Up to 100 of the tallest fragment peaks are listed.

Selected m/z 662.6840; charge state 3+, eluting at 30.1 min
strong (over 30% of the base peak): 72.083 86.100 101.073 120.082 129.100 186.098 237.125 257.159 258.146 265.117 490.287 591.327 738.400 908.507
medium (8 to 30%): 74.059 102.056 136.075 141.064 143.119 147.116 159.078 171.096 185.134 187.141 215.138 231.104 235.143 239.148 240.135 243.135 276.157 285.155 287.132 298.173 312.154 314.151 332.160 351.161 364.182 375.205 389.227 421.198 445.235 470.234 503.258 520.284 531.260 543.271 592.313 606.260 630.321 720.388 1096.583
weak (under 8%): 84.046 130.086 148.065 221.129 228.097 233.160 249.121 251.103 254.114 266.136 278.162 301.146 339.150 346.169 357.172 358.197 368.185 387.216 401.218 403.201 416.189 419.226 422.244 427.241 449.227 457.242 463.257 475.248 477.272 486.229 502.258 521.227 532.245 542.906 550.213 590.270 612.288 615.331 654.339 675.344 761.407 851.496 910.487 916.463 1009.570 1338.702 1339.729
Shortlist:
* GAGVTYVIESTGLFTTLEK	firm, 99%
PTMs: none
Chemical formula: C90H144N20O30
Calculated monoisotopic mass: 1985.0357 Da
Mass error: -2.8 ppm
Share of listed intensity explained: 52%
Bond coverage: 13 of 18
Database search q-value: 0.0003
Fragment assignments: 147.116 [y1]; 74.059 [y1 2+]; 276.157 [y2]; 389.227 [y3]; 490.287 [y4]; 591.327 [y5]; 738.400 [y6]; 851.496 [y7]; 908.507 [y8]; 1009.570 [y9]; 1096.583 [y10]; 1338.702 [y12]; 285.155 [b4]; 761.407 [b8]; 129.100 [y1-H2O]; 130.086 [y1-NH3]; 258.146 [y2-H2O]; 237.125 [y4-NH3 2+]; 720.388 [y6-H2O]; 368.185 [b5-H2O]; 531.260 [b6-H2O]; 630.321 [b7-H2O]; 101.073 [a2]; 257.159 [a4]; 346.169 [int(VTY-H2O)]; 364.182 [int(VTY)]; 419.226 [int(TGLF)]; 463.257 [int(VTYV)]; 477.272 [int(TYVI)]; 72.083 [V immonium]; 84.046 [E-H2O immonium]; 102.056 [E immonium]; 120.082 [F immonium]; 136.075 [Y immonium]

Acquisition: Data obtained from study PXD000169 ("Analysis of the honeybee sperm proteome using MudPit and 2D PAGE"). The sample was sourced from Apis mellifera. The study catalogues the proteins of honeybee sperm. Sperm was separated from seminal fluid of pooled ejaculates from sexually mature males and analysed by 2D PAGE with LC-MS of spots and by gel-free MudPIT. Sample details: material: sperm; time: adult male, 2-3 weeks after emergence; method: MudPIT, strong cation exchange then C18, Agilent QTOF. Enzymatic digestion was performed using trypsin.